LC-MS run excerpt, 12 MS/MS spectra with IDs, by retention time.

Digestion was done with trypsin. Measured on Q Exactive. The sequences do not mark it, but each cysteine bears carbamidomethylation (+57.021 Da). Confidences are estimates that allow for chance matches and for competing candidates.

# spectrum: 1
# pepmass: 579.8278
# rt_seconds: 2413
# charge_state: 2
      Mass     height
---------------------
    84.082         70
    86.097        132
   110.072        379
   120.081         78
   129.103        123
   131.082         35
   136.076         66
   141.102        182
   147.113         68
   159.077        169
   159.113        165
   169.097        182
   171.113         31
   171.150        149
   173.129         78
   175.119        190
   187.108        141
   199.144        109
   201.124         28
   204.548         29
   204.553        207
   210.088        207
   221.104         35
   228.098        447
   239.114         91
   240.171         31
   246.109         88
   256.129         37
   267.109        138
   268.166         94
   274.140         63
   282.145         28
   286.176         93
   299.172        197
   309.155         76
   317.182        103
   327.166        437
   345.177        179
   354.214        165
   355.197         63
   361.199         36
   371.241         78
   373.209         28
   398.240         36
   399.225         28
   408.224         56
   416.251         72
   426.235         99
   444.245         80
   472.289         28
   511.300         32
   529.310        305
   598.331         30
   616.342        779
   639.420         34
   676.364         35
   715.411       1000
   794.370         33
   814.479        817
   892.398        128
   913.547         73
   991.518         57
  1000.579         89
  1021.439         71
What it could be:
1. ASSVVVSGTPVR: 0.99
Marked peaks:
a2 131.082
b2 159.077
int. SV-CO 159.113
int. SV-H2O 169.097
int. VV-CO 171.150
y1 175.119
int. SV 187.108
int. VV 199.144
b3-H2O 228.098
b3 246.109
int. GTP 256.129
int. SVV-H2O 268.166
int. SSV 274.140
int. SVV 286.176
a4 317.182
b4-H2O 327.166
b4 345.177
y3-NH3 354.214
int. GTPV 355.197
y3 371.241
int. SSVV 373.209
a5 416.251
b5-H2O 426.235
b5 444.245
y4 472.289
y5-H2O 511.300
y5 529.310
y6-H2O 598.331
y6 616.342
y7 715.411
y8 814.479
y9 913.547
y10 1000.579

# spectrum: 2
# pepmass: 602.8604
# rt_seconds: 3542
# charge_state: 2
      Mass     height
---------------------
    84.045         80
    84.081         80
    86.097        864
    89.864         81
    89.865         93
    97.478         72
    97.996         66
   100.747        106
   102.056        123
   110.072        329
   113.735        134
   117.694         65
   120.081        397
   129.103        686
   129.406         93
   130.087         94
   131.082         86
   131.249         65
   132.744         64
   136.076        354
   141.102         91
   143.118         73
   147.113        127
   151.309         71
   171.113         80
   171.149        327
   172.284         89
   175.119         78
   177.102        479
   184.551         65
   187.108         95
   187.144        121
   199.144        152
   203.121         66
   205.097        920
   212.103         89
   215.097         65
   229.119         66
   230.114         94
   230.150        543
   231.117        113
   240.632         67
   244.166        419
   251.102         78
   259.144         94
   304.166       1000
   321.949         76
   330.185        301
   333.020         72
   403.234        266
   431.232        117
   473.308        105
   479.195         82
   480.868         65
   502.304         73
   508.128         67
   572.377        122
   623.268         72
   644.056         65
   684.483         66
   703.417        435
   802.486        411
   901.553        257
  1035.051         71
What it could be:
1. GFVVVMVTKPK: 0.99
Marked peaks:
immonium K-NH3 84.081
immonium F 120.081
y1-H2O 129.103
y1-NH3 130.087
y1 147.113
int. VV-CO 171.149
a2 177.102
int. VV 199.144
int. VM-CO 203.121
b2 205.097
int. TK 230.150
int. VM 231.117
y2 244.166
b3 304.166
int. VVM 330.185
b4 403.234
int. VMVT 431.232
y4 473.308
b5 502.304
y5 572.377
y6 703.417
y7 802.486
y8 901.553

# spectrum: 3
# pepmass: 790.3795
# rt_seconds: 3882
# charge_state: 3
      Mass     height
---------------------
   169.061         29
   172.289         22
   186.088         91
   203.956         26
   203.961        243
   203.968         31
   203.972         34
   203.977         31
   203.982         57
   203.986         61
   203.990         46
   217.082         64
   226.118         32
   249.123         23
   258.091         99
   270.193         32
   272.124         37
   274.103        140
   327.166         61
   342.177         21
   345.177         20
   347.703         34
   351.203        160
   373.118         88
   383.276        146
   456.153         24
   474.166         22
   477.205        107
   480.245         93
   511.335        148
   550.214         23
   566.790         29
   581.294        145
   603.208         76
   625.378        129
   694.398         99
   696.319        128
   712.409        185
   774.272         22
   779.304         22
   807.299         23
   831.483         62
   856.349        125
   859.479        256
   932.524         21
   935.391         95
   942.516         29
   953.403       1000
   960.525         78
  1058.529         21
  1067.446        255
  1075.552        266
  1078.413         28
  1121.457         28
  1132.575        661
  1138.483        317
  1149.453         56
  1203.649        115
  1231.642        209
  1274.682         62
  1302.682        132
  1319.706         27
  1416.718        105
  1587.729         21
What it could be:
1. RILQNSFTDGVANPCDTEGFK: 0.99
Marked peaks:
int. AN 186.088
int. TD 217.082
int. FT 249.123
int. PC 258.091
b2 270.193
int. DGV 272.124
int. TDG 274.103
int. GVAN 342.177
b6-H2O²⁺ 347.703
y3 351.203
int. PCD 373.118
b3 383.276
int. PCDT 474.166
y8²⁺ 477.205
y4 480.245
b4 511.335
b10²⁺ 566.790
y5 581.294
int. PCDTE 603.208
b5 625.378
b6-H2O 694.398
y6 696.319
b6 712.409
a7 831.483
y7 856.349
b7 859.479
a8 932.524
y8-H2O 935.391
b8-H2O 942.516
y8 953.403
b8 960.525
b9-NH3 1058.529
y9 1067.446
b9 1075.552
y10-NH3 1121.457
b10 1132.575
y10 1138.483
a11 1203.649
b11 1231.642
a12 1274.682
b12 1302.682
b13 1416.718

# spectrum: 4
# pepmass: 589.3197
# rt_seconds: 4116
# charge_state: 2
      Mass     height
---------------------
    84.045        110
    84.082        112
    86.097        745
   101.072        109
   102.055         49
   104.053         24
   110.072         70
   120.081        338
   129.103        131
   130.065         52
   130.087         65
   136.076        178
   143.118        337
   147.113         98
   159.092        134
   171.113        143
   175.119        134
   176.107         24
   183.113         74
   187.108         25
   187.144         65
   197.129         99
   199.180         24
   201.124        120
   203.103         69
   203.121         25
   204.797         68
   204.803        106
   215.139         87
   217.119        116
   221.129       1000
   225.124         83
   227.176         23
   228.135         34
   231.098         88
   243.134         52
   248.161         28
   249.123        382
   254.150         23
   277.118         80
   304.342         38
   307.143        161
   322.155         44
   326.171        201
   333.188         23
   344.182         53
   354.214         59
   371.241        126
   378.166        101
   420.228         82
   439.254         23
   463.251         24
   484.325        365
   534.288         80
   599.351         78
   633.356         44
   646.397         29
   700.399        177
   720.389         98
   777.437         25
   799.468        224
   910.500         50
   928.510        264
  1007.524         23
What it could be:
1. AVTEMLIICK: 0.95
Marked peaks:
immonium E-H2O 84.045
immonium K-NH3 84.082
immonium L/I 86.097
immonium E 102.055
immonium M 104.053
y1-H2O 129.103
y1-NH3 130.087
a2 143.118
y1 147.113
b2 171.113
b3-H2O 254.150
y2 307.143
y3 420.228
y5 646.397
y6 777.437
y8 1007.524
Apparently also in the isolation window: TFEVTDLPVR/2 at m/z 588.82, with y1 175.119, b2 249.123, y3 371.241, b3 378.166, y4 484.325, y5 599.351, y6 700.399, y7 799.468, y8 928.510

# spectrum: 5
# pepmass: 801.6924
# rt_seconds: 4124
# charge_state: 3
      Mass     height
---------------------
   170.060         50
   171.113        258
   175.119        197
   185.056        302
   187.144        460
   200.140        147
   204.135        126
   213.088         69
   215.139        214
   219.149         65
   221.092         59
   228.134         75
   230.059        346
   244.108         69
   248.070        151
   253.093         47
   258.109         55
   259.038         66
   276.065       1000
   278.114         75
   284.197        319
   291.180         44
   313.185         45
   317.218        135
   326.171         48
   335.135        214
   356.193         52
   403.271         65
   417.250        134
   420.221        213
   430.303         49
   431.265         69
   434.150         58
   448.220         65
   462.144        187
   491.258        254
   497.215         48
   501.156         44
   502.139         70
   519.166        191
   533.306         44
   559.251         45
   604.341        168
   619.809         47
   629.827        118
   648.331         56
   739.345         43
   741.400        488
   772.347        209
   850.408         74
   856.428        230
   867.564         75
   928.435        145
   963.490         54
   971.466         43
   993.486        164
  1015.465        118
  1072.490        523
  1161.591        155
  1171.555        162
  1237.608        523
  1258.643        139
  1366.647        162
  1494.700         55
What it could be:
1. CDWGYNIQEPFHDHLAGSTR: 0.99
Marked peaks:
y1 175.119
int. NI-CO 200.140
int. GY 221.092
int. NI 228.134
int. WG 244.108
a2 248.070
int. HD 253.093
int. QE 258.109
b2 276.065
int. YN 278.114
int. GYN 335.135
int. NIQ 356.193
y4 420.221
a3 434.150
int. GYNI 448.220
b3 462.144
y5 491.258
int. PFHD 497.215
b4-H2O 501.156
b4 519.166
y6 604.341
y13-NH3²⁺ 739.345
y7 741.400
y8 856.428
y17²⁺ 971.466
y9 993.486
y11 1237.608
y12 1366.647
y13 1494.700

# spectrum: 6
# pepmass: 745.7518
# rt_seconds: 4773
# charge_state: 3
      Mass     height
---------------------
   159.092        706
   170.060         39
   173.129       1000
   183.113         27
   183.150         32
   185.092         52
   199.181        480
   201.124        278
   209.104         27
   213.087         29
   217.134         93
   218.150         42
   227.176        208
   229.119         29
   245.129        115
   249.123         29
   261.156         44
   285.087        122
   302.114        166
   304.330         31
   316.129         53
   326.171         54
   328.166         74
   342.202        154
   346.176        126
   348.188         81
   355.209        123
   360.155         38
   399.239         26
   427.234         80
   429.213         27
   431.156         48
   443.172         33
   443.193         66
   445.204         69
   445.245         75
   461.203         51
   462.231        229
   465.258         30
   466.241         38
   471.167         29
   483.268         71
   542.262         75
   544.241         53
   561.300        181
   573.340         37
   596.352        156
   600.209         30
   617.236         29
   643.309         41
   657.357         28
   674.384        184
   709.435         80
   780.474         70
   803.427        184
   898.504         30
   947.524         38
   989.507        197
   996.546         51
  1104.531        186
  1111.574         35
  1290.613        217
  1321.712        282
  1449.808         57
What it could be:
1. ILDPFTVKPIDSEAIIQHAK: 0.99
Marked peaks:
a2 199.181
y2-NH3 201.124
y2 218.150
b2 227.176
int. LDP 326.171
int. PFT-H2O 328.166
b3 342.202
int. PFT 346.176
y3 355.209
int. DPF 360.155
int. PFTV 445.245
int. DPFT 461.203
y4-H2O 465.258
y4-NH3 466.241
y4 483.268
int. PFTVK 573.340
y5 596.352
y6 709.435
y7 780.474
y17²⁺ 947.524
y9 996.546
y10 1111.574
y12 1321.712
y13 1449.808

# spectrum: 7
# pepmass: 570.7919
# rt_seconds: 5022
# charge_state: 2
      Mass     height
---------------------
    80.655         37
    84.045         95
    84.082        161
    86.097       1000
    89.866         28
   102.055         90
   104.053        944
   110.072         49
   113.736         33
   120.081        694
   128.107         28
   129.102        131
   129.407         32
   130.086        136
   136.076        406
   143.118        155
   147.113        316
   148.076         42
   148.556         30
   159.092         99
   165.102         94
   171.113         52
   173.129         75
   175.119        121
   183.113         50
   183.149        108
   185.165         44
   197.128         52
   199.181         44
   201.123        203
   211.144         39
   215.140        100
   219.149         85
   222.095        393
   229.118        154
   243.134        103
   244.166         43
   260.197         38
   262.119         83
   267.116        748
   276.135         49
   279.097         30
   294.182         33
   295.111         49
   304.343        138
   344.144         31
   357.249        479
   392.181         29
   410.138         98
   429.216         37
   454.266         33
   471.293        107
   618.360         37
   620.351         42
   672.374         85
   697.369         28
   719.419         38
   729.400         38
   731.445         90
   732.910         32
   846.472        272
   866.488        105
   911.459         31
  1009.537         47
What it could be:
1. MYDLFNPLK: 0.99
Marked peaks:
immonium K-NH3 84.082
immonium L/I 86.097
immonium M 104.053
immonium F 120.081
y1-H2O 129.102
y1-NH3 130.086
immonium Y 136.076
y1 147.113
int. PL-CO 183.149
int. DL-CO 201.123
int. PL 211.144
int. DL 229.118
y2 260.197
int. FN 262.119
a2 267.116
int. YD 279.097
b2 295.111
y3 357.249
int. YDL 392.181
b3 410.138
y4-NH3 454.266
y4 471.293
y5 618.360
y6 731.445
y7 846.472
y8 1009.537

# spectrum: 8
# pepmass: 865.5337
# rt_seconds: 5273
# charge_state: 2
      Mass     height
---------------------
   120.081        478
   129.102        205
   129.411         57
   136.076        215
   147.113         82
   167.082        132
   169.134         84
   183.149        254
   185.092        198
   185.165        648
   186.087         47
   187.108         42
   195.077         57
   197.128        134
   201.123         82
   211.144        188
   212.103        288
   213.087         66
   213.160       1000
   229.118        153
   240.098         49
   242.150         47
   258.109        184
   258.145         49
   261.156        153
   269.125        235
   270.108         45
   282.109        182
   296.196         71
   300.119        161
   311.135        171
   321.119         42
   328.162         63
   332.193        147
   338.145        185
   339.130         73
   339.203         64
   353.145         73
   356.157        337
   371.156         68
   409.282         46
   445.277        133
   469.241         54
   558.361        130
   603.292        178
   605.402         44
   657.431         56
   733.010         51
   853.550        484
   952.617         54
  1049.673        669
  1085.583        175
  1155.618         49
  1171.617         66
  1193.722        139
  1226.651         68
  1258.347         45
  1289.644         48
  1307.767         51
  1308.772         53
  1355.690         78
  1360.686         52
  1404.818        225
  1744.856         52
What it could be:
1. VILPNGSPVPVVLLANK: 0.99
Marked peaks:
y1-H2O 129.102
y1 147.113
int. SP-H2O 167.082
int. PV-CO 169.134
int. LP-CO 183.149
int. SP 185.092
a2 185.165
int. AN 186.087
int. PV 197.128
int. LP 211.144
int. PN 212.103
b2 213.160
y2 261.156
int. PNG 269.125
int. VPV 296.196
y3 332.193
int. PNGS 356.157
int. PVVL 409.282
y4 445.277
y5 558.361
int. PVPVVL 605.402
y6 657.431
y8 853.550
y9 952.617
y10 1049.673
y12 1193.722
y13 1307.767
y13 13C 1308.772
y14 1404.818

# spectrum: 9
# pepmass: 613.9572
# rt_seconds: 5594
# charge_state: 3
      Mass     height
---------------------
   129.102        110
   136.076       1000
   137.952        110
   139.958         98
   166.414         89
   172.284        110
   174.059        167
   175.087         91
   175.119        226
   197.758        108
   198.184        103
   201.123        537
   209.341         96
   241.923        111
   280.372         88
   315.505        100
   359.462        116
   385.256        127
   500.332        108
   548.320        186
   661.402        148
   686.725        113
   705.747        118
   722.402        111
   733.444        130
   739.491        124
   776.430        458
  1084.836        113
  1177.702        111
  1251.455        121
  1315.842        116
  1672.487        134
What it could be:
1. [Acetyl]-MQNEAGEYVDLYIPR: 0.90
Marked peaks:
immonium Y 136.076
b1 174.059
y1 175.119
y3 385.256
y4 548.320
y5 661.402
y6 776.430

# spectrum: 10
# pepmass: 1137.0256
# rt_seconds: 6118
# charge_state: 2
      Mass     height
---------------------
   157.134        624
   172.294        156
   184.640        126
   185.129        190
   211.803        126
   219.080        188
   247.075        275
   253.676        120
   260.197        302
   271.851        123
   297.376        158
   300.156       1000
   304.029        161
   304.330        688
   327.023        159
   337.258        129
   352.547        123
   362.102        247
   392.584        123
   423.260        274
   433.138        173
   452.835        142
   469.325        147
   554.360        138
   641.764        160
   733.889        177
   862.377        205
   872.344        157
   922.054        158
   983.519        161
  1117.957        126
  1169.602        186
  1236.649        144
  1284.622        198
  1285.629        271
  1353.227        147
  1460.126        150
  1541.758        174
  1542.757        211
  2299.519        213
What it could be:
1. AIDMDADGTVDWNEFAVYLK: 0.90
Marked peaks:
a2 157.134
b2 185.129
y2 260.197
b3 300.156
int. DMD 362.102
y3 423.260
int. DMDA 433.138
b9-H2O 872.344
y8 983.519
y9 1169.602
y10 1284.622
y10 13C 1285.629
y13 1541.758
y13 13C 1542.757

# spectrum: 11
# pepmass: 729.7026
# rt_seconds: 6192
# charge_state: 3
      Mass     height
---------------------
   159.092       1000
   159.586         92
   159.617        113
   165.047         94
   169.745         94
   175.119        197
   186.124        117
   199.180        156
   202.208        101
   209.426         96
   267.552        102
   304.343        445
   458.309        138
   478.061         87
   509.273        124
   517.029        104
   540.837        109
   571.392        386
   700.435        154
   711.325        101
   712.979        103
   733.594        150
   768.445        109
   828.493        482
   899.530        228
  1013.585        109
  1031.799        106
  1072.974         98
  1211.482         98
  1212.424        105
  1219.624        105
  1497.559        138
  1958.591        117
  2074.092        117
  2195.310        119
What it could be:
1. NPPTVPMDYSWAQELGLIR: 0.90
Marked peaks:
immonium W 159.092
y1 175.119
y4 458.309
b5 509.273
y5 571.392
y6 700.435
y7 828.493
y8 899.530

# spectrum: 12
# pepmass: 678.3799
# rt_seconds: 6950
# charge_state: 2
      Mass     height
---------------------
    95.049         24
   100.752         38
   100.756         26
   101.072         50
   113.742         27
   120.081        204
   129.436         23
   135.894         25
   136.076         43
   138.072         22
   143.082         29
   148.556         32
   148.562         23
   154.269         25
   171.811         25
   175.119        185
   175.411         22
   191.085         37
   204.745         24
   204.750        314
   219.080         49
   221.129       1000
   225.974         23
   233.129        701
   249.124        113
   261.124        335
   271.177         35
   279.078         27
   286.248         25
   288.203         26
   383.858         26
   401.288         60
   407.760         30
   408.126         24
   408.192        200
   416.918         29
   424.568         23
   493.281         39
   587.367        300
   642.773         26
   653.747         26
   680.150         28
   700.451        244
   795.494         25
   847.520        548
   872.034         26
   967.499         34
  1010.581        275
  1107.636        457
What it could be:
1. TFPYFIWLLR: 0.99
Marked peaks:
immonium F 120.081
immonium Y 136.076
y1 175.119
a2 221.129
int. PY-CO 233.129
b2 249.124
int. PY 261.124
y2-NH3 271.177
y2 288.203
y3 401.288
int. FPY 408.192
y4 587.367
y5 700.451
y6 847.520
y7 1010.581
y8 1107.636